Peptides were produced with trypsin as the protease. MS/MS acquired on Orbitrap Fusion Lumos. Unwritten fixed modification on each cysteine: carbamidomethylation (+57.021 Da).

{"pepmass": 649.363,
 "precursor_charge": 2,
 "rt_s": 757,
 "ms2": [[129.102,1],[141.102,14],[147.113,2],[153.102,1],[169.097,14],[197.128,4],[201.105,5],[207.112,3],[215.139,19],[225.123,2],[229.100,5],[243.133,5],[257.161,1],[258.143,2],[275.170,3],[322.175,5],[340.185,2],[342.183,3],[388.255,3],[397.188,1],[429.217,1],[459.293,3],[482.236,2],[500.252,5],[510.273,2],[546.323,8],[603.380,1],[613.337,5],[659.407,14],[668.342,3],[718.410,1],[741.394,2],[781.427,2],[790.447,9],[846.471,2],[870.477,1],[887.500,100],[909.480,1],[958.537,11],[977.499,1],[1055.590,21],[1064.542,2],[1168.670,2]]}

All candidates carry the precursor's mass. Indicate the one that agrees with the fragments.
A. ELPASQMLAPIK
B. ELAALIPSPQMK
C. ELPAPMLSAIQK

(C)

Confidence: high
Identified fragments: 147.113 (y1), 275.170 (y2), 388.255 (y3), 459.293 (y4), 546.323 (y5), 659.407 (y6), 790.447 (y7), 887.500 (y8), 958.537 (y9), 1055.590 (y10), 1168.670 (y11), 243.133 (b2), 340.185 (b3), 129.102 (y1-H2O), 257.161 (y2-H2O), 258.143 (y2-NH3), 870.477 (y8-NH3), 225.123 (b2-H2O), 322.175 (b3-H2O), 215.139 (a2), 141.102 (int PA-CO), 169.097 (int PA), 201.105 (int PM-CO), 229.100 (int PM), 342.183 (int PML), 397.188 (int PAPM), 429.217 (int PMLS), 500.252 (int PMLSA), 510.273 (int PAPML), 613.337 (int PMLSAI)